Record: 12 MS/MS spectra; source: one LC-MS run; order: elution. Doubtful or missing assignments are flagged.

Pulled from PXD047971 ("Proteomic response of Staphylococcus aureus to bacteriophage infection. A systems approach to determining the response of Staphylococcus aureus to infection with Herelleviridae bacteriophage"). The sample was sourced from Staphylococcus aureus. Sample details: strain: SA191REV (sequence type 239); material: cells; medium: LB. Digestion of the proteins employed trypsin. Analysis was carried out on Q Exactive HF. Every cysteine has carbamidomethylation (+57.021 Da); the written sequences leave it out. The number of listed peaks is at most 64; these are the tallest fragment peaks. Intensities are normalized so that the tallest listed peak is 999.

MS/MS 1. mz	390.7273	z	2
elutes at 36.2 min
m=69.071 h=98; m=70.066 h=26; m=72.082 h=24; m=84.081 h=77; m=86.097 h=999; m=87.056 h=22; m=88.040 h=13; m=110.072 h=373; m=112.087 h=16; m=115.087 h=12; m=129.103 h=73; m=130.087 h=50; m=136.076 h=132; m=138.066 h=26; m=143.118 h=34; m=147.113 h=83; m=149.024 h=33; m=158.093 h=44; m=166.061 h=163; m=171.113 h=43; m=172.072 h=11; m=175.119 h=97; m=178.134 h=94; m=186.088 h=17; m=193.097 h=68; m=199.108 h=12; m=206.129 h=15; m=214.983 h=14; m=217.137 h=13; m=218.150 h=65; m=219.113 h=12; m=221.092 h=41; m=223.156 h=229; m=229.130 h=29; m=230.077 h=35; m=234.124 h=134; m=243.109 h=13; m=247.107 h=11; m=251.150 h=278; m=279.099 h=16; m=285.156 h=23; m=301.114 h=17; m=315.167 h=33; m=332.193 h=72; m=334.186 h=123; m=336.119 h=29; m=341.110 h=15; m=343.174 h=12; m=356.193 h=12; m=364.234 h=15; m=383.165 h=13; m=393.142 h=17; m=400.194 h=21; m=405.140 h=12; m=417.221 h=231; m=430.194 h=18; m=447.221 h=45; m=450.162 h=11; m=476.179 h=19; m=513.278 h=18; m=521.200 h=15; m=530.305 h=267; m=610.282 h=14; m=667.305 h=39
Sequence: LHIGNAR (confidence 45%); IHIGNAR (confidence 45%)
Fragment assignments (first sequence):
ion	m/z
imm L/I	86.097
imm H	110.072
b2	251.150
y5	530.305
y4	417.221
a2	223.156
y6²⁺	334.186
y1	175.119
y1-NH3	158.093
IG internal	171.113
IG-CO internal	143.118
y2-NH3	229.130
IGN internal	285.156
imm N	87.056
y4-NH3	400.194
y5-NH3	513.278
NA internal	186.088
imm R-NH3	112.087
b3	364.234
GNA internal	243.109
y3-NH3	343.174
IGNA internal	356.193
GN internal	172.072

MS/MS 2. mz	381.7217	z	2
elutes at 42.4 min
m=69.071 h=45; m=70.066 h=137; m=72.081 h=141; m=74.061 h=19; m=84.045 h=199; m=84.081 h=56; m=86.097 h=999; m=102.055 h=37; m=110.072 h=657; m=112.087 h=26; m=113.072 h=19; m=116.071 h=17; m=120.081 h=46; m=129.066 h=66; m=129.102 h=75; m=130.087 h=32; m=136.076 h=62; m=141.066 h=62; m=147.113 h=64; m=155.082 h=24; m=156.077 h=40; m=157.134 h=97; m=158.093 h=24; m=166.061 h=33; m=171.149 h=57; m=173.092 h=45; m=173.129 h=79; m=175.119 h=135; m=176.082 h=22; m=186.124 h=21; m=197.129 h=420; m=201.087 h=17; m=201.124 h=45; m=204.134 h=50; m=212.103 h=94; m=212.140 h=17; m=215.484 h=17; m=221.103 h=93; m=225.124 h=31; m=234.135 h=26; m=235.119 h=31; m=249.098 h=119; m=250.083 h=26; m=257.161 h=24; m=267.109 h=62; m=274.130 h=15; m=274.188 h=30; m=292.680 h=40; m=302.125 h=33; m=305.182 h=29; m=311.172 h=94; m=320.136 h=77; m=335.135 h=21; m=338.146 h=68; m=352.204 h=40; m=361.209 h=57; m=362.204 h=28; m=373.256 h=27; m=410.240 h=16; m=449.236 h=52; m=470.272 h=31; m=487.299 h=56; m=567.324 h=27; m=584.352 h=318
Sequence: ISLSGTGK (confidence 90%)
PTMs: none
Calculated monoisotopic mass: 761.4283 Da
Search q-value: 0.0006
Protein's organism: Staphylococcus aureus
Peptide ends: one end was not made by the enzyme
Fragment assignments:
ion	m/z
imm L/I	86.097
a2	173.129
y1-H2O	129.102
y1	147.113
imm K-NH3	84.081
y5	449.236
y2	204.134
y4-NH3²⁺	173.092
b2	201.124
y1-NH3	130.087
y5²⁺	225.124
y3	305.182
y4	362.204
y2-H2O	186.124
imm T	74.061

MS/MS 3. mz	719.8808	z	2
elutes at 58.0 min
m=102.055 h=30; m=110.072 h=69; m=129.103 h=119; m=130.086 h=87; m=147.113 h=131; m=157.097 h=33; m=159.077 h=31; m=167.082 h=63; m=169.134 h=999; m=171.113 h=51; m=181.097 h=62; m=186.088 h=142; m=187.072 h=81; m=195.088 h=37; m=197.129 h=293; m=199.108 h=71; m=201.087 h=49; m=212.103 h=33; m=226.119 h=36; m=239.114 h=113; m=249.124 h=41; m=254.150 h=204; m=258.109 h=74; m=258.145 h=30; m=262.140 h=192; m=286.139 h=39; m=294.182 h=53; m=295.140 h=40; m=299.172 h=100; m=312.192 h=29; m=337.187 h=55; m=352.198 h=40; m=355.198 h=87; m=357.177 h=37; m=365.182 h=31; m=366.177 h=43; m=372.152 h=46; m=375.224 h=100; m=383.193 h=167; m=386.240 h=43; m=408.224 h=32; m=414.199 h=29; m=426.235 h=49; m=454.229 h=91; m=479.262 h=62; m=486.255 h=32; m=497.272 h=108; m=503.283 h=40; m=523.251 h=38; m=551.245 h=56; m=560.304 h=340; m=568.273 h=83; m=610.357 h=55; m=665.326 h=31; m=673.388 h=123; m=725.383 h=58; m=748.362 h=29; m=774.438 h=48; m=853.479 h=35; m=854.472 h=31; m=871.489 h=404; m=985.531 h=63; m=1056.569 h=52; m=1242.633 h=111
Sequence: PVGEANPTIGQIDK (confidence 99%)
PTMs: none
Calculated monoisotopic mass: 1437.7464 Da
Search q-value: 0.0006
Protein's organism: Staphylococcus aureus
Fragment assignments:
ion	m/z
a2	169.134
y8	871.489
y5	560.304
b2	197.129
b3	254.150
y2	262.140
b4	383.193
AN internal	186.088
y1	147.113
y6	673.388
y1-H2O	129.103
y12	1242.633
PTIGQ internal	497.272
y3	375.224
IGQ internal	299.172
b5	454.229
y1-NH3	130.086
a4	355.198
b6	568.273
GE internal	187.072
GEA internal	258.109
PT internal	199.108
y9	985.531
PT-H2O internal	181.097
b6-NH3	551.245
PTIGQI internal	610.357
PTI-H2O internal	294.182
y10	1056.569
IG internal	171.113
a5	426.235
EA internal	201.087
y7	774.438
GEAN internal	372.152
y4	503.283
VGE internal	286.139
QID internal	357.177
y8-H2O	853.479
NP internal	212.103
VG internal	157.097
y4-NH3	486.255
b7	665.326
b4-H2O	365.182
GE-CO internal	159.077
imm E	102.055
b8-H2O	748.362
PTI internal	312.192
GQID internal	414.199

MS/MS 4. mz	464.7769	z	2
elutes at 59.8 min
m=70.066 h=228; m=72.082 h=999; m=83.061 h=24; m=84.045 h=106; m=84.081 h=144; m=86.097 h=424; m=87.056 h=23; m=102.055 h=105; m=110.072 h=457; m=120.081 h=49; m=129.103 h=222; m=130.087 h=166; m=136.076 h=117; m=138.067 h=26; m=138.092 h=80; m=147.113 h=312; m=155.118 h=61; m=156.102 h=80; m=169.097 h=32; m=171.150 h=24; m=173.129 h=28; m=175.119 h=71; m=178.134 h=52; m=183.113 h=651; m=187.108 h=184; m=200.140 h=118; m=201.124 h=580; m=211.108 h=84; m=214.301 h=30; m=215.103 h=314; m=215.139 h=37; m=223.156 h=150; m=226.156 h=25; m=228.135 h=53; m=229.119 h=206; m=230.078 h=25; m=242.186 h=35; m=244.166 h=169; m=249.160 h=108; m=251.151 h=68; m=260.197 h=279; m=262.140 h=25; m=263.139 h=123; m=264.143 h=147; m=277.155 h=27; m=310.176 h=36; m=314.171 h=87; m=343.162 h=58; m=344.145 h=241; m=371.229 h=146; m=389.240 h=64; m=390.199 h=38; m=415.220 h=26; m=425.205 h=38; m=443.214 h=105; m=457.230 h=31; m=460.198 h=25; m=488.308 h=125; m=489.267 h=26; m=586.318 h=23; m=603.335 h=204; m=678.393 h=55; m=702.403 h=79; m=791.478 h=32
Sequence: NILVVGADK (confidence 65%)
Fragment assignments:
ion	m/z
imm V	72.082
imm L/I	86.097
y1	147.113
y1-H2O	129.103
y1-NH3	130.087
imm K-NH3	84.081
a2	200.140
b2-NH3	211.108
VGAD internal	343.162
b2	228.135
y4	390.199
y5	489.267
y2	262.140
a1	87.056

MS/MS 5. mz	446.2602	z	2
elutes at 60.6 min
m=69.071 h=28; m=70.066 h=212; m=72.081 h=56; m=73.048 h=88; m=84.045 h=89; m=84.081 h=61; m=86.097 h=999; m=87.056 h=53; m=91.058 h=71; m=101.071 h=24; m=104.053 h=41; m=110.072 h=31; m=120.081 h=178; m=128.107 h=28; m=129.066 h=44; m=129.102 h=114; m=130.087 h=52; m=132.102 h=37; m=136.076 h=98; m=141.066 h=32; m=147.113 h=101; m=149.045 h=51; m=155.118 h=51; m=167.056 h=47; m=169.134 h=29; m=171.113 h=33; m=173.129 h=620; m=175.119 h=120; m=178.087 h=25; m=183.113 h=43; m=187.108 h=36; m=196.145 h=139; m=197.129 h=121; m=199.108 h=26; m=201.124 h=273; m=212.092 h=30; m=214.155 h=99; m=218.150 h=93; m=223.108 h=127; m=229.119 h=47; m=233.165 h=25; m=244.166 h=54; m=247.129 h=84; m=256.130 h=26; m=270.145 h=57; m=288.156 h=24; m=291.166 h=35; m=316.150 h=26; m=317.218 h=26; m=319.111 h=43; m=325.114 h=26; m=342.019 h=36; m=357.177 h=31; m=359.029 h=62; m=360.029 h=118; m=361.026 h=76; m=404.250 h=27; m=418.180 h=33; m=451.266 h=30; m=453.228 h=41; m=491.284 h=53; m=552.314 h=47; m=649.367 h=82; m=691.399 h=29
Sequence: LSSLSSVAK (confidence 99%)
PTMs: none
Calculated monoisotopic mass: 890.5073 Da
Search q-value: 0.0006
Protein's organism: Staphylococcus aureus
Peptide ends: one end was not made by the enzyme
Fragment assignments:
ion	m/z
imm L/I	86.097
a2	173.129
b2	201.124
y1-H2O	129.102
y1	147.113
y2	218.150
imm K-NH3	84.081
b3-H2O	270.145
imm V	72.081
y5	491.284
y1-NH3	130.087
b2-H2O	183.113
SV internal	187.108
VA internal	171.113
y7	691.399
y4	404.250
y3	317.218
b3	288.156

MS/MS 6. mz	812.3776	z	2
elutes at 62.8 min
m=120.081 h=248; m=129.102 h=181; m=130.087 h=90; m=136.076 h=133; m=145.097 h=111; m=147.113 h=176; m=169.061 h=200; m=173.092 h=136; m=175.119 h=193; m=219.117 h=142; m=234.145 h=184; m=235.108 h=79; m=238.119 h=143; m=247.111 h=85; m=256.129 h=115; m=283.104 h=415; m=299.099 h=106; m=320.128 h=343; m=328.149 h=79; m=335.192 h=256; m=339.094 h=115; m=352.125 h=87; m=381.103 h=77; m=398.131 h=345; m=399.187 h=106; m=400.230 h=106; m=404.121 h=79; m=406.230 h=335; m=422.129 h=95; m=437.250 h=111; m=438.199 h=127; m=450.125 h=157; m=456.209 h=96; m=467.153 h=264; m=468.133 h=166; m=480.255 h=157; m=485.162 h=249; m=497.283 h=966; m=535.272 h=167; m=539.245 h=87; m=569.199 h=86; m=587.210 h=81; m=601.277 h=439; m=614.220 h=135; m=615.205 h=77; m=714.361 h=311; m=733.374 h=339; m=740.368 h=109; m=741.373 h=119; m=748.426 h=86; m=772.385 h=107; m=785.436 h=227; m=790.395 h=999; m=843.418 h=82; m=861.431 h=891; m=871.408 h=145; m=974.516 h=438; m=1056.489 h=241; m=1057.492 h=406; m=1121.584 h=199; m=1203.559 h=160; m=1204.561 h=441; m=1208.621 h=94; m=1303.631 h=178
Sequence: EGNDSFLAGPTEATSK (confidence 99%)
PTMs: none
Calculated monoisotopic mass: 1622.7424 Da
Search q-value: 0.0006
Protein's organism: Staphylococcus aureus
Peptide ends: one end was not made by the enzyme
Fragment assignments:
ion	m/z
y8	790.395
y9	861.431
y10	974.516
b3-H2O	283.104
b4-H2O	398.131
y7	733.374
y4	406.230
y3	335.192
b5-H2O	485.162
imm F	120.081
b2-H2O	169.061
y11	1121.584
y2	234.145
y1-H2O	129.102
y1	147.113
y5	535.272
GPT-H2O internal	238.119
AT internal	173.092
GPT internal	256.129
AT-CO internal	145.097
y8-H2O	772.385
PTEA internal	399.187
y12	1208.621
y1-NH3	130.087
y9-H2O	843.418
PTE internal	328.149
SF internal	235.108

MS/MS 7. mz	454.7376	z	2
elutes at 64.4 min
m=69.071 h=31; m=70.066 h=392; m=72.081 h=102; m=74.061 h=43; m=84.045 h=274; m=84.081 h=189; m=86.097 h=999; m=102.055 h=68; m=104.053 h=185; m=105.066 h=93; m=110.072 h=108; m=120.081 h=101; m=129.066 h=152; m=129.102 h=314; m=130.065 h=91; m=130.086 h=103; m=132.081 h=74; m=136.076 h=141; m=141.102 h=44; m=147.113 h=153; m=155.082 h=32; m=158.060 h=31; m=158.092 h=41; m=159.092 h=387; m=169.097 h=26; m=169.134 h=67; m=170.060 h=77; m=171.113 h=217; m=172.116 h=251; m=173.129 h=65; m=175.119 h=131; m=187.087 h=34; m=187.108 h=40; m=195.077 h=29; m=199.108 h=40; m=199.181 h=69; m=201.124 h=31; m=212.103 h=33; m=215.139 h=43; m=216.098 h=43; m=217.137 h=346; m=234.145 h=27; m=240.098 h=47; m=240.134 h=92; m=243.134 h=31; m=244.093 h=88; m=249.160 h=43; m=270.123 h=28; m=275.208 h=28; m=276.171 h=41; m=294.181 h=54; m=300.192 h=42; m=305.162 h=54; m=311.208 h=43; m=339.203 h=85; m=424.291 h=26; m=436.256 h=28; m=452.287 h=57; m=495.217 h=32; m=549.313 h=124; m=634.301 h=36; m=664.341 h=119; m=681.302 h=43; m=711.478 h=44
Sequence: MIDGAVFR (confidence 55%)
Fragment assignments:
ion	m/z
imm L/I	86.097
a2	217.137
imm M	104.053
y1	175.119
y5	549.313
y6	664.341
imm V	72.081
imm F	120.081
DGA internal	244.093
y2-NH3	305.162
y1-NH3	158.092

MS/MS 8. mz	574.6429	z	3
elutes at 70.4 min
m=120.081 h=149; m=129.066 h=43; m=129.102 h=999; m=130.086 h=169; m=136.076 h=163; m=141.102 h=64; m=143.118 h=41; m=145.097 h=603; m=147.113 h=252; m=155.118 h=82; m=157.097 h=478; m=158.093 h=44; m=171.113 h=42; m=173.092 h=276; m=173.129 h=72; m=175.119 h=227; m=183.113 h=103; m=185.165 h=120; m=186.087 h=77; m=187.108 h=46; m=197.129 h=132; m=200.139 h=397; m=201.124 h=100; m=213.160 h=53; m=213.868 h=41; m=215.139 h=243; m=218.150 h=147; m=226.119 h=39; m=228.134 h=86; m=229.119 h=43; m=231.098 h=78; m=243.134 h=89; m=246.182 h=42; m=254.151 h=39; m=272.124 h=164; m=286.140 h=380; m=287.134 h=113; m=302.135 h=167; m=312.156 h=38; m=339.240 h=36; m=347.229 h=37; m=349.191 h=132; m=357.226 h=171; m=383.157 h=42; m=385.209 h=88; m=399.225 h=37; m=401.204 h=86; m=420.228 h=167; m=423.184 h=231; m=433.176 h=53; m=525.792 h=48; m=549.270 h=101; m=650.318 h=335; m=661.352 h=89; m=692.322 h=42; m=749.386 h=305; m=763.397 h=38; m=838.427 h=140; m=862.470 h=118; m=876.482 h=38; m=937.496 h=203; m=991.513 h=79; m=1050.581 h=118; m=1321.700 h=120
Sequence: GMKEKGVEIVTEAMAK with an M+1 precursor (confidence 90%)
PTMs: none
Calculated monoisotopic mass: 1719.8899 Da
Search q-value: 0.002
Fragment assignments:
ion	m/z
y1-H2O	129.102
y2-H2O	200.139
GVE internal	286.140
y6	650.318
y7	749.386
y1	147.113
y1-NH3	130.086
TEA internal	302.135
y4	420.228
y2	218.150
y3	349.191
y8	862.470
y5	549.270
y2-NH3	201.124
VTEA internal	401.204
y9	991.513
TEAM internal	433.176
GVEI internal	399.225

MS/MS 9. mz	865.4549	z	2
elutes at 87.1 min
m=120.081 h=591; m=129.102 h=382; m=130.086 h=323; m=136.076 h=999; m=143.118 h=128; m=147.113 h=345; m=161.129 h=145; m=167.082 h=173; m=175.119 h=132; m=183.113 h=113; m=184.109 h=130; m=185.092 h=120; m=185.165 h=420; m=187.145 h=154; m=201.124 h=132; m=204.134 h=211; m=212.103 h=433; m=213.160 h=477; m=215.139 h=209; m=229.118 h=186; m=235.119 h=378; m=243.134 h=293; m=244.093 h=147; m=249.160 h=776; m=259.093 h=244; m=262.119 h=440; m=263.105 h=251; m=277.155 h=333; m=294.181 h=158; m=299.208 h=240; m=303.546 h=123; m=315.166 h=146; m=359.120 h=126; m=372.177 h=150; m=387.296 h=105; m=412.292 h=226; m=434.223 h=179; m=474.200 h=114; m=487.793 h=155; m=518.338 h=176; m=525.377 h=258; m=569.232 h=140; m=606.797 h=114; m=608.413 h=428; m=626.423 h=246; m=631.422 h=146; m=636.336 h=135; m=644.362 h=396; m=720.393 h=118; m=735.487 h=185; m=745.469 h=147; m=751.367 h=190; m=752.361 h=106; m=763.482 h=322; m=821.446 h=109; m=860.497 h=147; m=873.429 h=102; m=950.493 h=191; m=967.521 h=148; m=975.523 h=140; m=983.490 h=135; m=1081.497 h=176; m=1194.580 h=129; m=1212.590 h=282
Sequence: FNIPHAVETPSELFK with an M+1 precursor (confidence 75%)
Fragment assignments:
ion	m/z
imm F	120.081
b2	262.119
y1-H2O	129.102
y1	147.113
y2-NH3	277.155
y1-NH3	130.086
y2	294.181
y6	720.393
y7	821.446

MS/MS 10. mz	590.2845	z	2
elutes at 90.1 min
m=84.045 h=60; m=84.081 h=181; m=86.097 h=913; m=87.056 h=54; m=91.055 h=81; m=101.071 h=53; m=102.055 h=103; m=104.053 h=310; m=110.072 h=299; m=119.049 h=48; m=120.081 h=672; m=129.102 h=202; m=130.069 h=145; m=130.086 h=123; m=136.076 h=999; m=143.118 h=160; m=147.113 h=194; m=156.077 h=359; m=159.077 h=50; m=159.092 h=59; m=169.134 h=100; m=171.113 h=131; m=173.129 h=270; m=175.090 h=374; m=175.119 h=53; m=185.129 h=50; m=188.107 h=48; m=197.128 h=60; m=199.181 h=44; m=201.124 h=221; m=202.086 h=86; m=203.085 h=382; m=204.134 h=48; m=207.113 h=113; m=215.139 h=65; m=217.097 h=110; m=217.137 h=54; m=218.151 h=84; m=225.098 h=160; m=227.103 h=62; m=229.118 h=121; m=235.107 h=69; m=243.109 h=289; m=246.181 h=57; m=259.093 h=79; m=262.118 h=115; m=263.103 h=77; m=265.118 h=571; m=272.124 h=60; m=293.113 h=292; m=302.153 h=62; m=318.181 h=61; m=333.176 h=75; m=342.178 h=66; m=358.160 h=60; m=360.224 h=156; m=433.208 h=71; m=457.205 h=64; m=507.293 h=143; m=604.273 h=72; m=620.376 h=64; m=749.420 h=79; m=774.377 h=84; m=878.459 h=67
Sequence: YEIGLFDVSH (confidence 99%)
PTMs: none
Calculated monoisotopic mass: 1178.5608 Da
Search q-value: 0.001
Protein's organism: Staphylococcus aureus
Peptide ends: one end was not made by the enzyme
Fragment assignments:
ion	m/z
imm Y	136.076
imm L/I	86.097
imm F	120.081
a2	265.118
y1	156.077
imm H	110.072
b2	293.113
y2	243.109
IG-CO internal	143.118
y2-H2O	225.098
IG internal	171.113
imm E	102.055
y7	774.377
FD internal	263.103
y5	604.273
GLFD internal	433.208
FD-CO internal	235.107
y3	342.178
y4	457.205
GLF internal	318.181
imm E-H2O	84.045

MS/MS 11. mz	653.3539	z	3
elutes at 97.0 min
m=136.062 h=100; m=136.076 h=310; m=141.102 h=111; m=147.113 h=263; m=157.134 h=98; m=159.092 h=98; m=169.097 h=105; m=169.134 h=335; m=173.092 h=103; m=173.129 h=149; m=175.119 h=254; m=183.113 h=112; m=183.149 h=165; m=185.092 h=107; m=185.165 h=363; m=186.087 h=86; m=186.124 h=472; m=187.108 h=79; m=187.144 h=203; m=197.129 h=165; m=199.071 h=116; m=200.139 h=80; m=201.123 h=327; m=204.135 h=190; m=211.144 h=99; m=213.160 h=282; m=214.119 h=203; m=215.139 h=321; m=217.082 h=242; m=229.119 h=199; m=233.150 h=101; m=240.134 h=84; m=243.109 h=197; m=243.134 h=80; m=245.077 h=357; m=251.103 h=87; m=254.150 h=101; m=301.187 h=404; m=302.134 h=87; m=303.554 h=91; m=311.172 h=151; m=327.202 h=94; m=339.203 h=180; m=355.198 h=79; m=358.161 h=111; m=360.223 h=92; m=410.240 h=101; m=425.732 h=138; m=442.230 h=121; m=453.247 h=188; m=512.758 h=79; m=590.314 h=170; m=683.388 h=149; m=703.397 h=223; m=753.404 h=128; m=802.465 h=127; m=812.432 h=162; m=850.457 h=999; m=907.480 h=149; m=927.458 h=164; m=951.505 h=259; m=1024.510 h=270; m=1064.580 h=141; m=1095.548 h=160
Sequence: NVLDITNADSLVITEAAAK (confidence 90%)
PTMs: none
Calculated monoisotopic mass: 1957.0368 Da
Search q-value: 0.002
Protein's organism: Staphylococcus aureus
Peptide ends: one end was not made by the enzyme
Fragment assignments:
ion	m/z
a2	186.124
y2-NH3	201.123
y1	147.113
y7	703.397
b2	214.119
y6	590.314
y8	802.465
b4	442.230
b3	327.202
y4	360.223
y2-H2O	200.139

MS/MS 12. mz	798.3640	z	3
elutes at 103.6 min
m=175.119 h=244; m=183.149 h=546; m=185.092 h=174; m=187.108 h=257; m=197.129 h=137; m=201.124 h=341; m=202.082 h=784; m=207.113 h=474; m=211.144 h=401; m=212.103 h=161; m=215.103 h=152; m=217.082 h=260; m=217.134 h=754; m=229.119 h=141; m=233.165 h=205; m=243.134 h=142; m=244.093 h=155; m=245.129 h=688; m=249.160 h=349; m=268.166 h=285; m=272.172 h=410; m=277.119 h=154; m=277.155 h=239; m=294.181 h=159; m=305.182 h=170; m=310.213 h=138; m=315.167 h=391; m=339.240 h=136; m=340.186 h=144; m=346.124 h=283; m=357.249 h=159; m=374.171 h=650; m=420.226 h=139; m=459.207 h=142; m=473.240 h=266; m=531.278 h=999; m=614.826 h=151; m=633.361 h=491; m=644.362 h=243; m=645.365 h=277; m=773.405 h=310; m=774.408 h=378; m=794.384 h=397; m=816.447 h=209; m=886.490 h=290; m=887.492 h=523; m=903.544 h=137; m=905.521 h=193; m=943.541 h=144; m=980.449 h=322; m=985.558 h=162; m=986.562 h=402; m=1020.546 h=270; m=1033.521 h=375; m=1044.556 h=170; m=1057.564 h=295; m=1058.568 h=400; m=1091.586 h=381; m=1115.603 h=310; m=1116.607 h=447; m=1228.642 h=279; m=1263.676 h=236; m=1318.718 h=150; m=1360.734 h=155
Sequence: TDEIVYGMDQFIGEPNYWSK with an M+1 precursor (confidence 75%)
Fragment assignments:
ion	m/z
y6	794.384
y8	980.449
b3	346.124
b2	217.082
b4	459.207
y3	420.226